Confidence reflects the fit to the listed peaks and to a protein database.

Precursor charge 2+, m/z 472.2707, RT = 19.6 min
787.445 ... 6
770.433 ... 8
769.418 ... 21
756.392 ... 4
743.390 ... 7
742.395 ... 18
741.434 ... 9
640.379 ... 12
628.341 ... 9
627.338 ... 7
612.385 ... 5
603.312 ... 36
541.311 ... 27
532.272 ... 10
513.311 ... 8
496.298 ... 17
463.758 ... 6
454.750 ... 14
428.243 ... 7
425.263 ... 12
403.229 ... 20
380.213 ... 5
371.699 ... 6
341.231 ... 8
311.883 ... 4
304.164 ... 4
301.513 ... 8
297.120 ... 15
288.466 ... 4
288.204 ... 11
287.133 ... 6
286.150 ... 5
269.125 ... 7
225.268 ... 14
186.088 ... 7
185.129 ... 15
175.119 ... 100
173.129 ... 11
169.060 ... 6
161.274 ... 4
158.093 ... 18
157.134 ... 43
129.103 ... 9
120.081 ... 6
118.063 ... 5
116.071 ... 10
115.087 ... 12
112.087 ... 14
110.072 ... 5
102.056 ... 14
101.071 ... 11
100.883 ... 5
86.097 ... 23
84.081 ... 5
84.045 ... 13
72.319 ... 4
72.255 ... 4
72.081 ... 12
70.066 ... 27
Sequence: ALRAEVER
Match confidence: almost certain
Mods: none
Theoretical neutral mass: 942.5247 Da
Precursor mass error: +2.3 ppm
Share of listed intensity explained: 60%
Bonds covered: 6 of 7
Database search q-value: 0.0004
Species: Streptomyces peucetius
Precursor neutral mass: 942.527 Da
Residues whose order the peaks leave open: A1-L2
Interpreted peaks: immonium V 72.081 | immonium E-H2O 84.045 | immonium L/I 86.097 | immonium E 102.056 | immonium R-NH3 112.087 | a2 157.134 | y1-NH3 158.093 | y1 175.119 | b2 185.129 | y2-H2O 286.150 | y2-NH3 287.133 | y2 304.164 | b3 341.231 | y6-NH3(2+) 371.699 | y6(2+) 380.213 | y3 403.229 | y7-NH3(2+) 428.243 | prec-NH3(2+) 463.758 | y4 532.272 | b5 541.311 | y5 603.312 | a6 612.385 | b6 640.379 | y6-NH3 742.395 | b7 769.418

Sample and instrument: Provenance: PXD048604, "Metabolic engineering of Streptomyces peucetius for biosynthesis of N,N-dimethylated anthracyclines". Organism of origin: Streptomyces peucetius subsp. caesius. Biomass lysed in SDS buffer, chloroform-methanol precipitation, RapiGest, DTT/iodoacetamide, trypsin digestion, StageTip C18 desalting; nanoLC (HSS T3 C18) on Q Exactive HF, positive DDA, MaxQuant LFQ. The digestion used trypsin. Fragment spectra were generated by HCD and measured on Q Exactive HF.